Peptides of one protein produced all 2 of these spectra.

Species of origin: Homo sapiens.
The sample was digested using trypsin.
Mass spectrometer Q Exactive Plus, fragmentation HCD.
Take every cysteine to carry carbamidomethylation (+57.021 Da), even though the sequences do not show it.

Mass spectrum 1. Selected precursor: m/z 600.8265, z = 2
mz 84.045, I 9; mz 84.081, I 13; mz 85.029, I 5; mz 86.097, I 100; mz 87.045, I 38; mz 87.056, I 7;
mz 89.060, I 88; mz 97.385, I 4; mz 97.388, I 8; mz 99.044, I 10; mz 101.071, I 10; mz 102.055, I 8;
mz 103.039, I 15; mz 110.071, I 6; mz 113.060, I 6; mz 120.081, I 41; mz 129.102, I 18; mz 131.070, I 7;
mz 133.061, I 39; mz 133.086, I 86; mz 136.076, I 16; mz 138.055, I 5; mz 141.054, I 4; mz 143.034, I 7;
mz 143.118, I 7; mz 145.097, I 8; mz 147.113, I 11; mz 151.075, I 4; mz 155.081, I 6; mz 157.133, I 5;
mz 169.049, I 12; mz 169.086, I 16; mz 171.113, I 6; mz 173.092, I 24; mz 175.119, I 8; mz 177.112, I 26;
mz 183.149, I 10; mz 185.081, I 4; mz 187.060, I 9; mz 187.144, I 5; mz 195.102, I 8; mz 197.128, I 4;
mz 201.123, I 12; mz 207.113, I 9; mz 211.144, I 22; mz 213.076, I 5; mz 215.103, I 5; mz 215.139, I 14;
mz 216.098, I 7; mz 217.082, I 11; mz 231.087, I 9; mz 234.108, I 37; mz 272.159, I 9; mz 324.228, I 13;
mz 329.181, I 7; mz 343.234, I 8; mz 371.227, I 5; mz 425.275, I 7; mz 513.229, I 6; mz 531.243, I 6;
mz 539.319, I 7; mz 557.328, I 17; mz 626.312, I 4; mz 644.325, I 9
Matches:
1) TAVDSGIPLLTN - 0.99
Fragment matches: 86.097 -> imm. L/I, 87.056 -> imm. N, 133.061 -> y1+, 145.097 -> a2+, 155.081 -> b2-H2O+, 173.092 -> b2+, 216.098 -> y2-H2O+, 217.082 -> y2-NH3+, 234.108 -> y2+, 272.159 -> b3+, 324.228 -> int(IPL), 329.181 -> y3-H2O+, 425.275 -> int(PLLT), 513.229 -> b6-H2O+, 531.243 -> b6+, 539.319 -> y5-H2O+, 557.328 -> y5+, 626.312 -> b7-H2O+, 644.325 -> b7+

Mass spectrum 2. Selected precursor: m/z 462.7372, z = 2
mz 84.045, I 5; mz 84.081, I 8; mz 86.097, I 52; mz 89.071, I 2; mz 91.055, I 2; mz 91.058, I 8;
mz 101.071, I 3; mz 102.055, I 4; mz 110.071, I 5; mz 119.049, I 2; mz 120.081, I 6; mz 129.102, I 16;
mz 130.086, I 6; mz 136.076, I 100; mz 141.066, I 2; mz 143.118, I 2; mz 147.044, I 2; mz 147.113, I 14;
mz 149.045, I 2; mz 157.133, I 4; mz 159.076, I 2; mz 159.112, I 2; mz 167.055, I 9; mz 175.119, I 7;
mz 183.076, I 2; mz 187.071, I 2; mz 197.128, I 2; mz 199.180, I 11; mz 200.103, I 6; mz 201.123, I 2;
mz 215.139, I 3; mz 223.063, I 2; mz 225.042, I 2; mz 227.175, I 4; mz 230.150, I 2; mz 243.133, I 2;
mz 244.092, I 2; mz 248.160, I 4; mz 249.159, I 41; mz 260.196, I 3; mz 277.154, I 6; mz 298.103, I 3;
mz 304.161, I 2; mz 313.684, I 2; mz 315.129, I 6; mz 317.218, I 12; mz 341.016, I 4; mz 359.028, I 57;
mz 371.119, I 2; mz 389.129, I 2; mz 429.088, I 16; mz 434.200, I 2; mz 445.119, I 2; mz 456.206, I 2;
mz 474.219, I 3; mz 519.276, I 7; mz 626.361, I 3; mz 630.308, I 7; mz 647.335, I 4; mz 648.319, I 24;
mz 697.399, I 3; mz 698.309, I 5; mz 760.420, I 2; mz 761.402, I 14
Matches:
1) YLESN[Deamidated]GIK - 0.98
Fragment matches: 84.045 -> imm. E-H2O, 84.081 -> imm. K-NH3, 86.097 -> imm. L/I, 102.055 -> imm. E, 129.102 -> y1-H2O+, 130.086 -> y1-NH3+, 136.076 -> imm. Y, 147.113 -> y1+, 215.139 -> int(LE-CO), 243.133 -> int(LE), 249.159 -> a2+, 260.196 -> y2+, 277.154 -> b2+, 317.218 -> y3+, 389.129 -> int(ESN[Deamidated]G), 519.276 -> y5+, 630.308 -> y6-H2O+, 648.319 -> y6+, 761.402 -> y7+

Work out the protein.
Carbamoyl-phosphate synthase [ammonia], mitochondrial (CPS1, P31327).

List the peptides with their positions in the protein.
YLESNGIK (120-127), TAVDSGIPLLTN (1455-1466).

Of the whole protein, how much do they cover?
The coverage comes to 20 of 1500 residues, or 1%.